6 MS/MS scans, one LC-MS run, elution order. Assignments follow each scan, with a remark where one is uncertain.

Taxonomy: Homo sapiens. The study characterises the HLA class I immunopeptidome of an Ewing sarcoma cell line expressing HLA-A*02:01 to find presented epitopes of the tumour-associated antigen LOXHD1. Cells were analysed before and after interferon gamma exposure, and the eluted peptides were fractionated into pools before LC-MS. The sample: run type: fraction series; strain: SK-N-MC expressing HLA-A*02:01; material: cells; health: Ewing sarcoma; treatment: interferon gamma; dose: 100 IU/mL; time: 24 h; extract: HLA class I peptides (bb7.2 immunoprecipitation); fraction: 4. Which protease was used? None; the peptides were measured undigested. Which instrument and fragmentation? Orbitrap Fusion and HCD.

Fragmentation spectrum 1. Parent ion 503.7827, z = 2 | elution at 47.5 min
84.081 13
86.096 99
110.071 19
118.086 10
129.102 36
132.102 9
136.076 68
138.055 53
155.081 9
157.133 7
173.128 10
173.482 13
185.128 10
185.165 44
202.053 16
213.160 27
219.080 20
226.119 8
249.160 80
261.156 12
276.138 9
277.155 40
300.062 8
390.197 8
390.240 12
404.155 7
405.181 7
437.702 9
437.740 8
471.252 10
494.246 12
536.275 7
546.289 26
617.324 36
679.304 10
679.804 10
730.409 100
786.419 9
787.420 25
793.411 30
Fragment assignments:
118.086 → y1 +V
546.289 → y5
617.324 → y6 +A
730.409 → y7 +I
277.155 → b2 +YL
390.240 → b3 +I
249.160 → a2
157.133 → int(IA-CO)
185.128 → int(IA)
84.081 → K-NH3 immonium
86.096 → L/I immonium
136.076 → Y immonium
Best hit: YLIAKGQDV (moderate)
Observed mass: 1005.551 Da

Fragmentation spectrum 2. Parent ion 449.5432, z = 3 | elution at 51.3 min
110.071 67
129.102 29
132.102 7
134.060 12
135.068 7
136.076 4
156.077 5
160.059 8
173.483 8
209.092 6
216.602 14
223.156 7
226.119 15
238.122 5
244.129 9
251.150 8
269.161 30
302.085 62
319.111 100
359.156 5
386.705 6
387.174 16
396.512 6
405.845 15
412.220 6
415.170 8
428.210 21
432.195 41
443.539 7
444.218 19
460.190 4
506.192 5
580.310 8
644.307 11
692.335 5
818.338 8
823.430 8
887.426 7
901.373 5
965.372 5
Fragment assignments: none made
Best hit: no confident match
Observed mass: 1345.608 Da

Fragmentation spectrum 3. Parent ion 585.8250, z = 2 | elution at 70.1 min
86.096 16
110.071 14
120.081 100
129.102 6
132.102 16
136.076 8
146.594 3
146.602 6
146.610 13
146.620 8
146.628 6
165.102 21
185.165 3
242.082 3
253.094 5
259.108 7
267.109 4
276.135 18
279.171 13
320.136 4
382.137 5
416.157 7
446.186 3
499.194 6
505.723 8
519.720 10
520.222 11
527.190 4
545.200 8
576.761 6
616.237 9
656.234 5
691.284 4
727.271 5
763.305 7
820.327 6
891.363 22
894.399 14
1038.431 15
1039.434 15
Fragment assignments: none made
Best hit: no confident match
Observed mass: 1169.635 Da
Some peaks fit a peptide that may have been co-isolated: FQYDHEAFL/2 at m/z 585.27, with y1 132.102, b2 276.135, y2 279.171, b5 691.284, b6 820.327, b7 891.363, y7 894.399, b8 1038.431

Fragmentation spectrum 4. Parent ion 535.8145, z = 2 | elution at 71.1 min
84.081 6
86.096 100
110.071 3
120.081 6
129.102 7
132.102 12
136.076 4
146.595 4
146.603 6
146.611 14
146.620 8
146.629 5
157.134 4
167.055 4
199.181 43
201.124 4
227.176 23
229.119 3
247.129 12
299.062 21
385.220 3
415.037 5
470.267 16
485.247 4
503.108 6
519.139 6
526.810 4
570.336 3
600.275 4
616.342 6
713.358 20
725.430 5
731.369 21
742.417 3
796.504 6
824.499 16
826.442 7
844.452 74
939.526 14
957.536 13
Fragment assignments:
132.102 → y1 +L
247.129 → y2 +D
616.342 → y5 +RNV
731.369 → y6 +D
844.452 → y7 +L
957.536 → y8 +L
227.176 → b2 +LL
725.430 → b6
824.499 → b7 +V
939.526 → b8 +D
470.267 → b8++
229.119 → y2-H2O
713.358 → y6-H2O
826.442 → y7-H2O
199.181 → a2
796.504 → a7
526.810 → parent-H2O++
385.220 → int(LDR)
485.247 → int(DRNV)
86.096 → L/I immonium
Best hit: LLLDRNVDL (high) / LLLDRVNDL (very low)
More than one peptide fits the precursor and some of the fragments.
PTMs: none
Formula: C47H83N13O15
Bonds covered: 7 of 8
Species: Homo sapiens
Observed mass: 1069.614 Da
Order not fixed by the main ion series: R5-N6

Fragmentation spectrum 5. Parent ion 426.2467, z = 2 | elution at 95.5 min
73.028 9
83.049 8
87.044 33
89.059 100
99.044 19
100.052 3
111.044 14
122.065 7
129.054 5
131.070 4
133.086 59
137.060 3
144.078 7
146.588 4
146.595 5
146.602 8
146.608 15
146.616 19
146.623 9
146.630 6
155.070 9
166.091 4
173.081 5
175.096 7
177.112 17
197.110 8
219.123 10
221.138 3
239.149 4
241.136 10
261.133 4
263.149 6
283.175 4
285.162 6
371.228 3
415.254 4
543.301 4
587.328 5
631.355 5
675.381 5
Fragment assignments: none made
Best hit: no reliable match
Observed mass: 850.479 Da

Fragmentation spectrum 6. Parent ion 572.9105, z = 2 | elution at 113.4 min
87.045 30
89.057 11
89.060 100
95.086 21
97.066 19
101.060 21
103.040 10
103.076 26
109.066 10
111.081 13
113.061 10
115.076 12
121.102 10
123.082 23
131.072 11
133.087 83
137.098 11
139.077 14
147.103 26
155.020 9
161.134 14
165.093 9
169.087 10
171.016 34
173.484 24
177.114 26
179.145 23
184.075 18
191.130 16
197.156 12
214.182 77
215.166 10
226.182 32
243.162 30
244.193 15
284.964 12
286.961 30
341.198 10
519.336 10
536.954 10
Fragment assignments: none made
Best hit: unknown
Observed mass: 1143.806 Da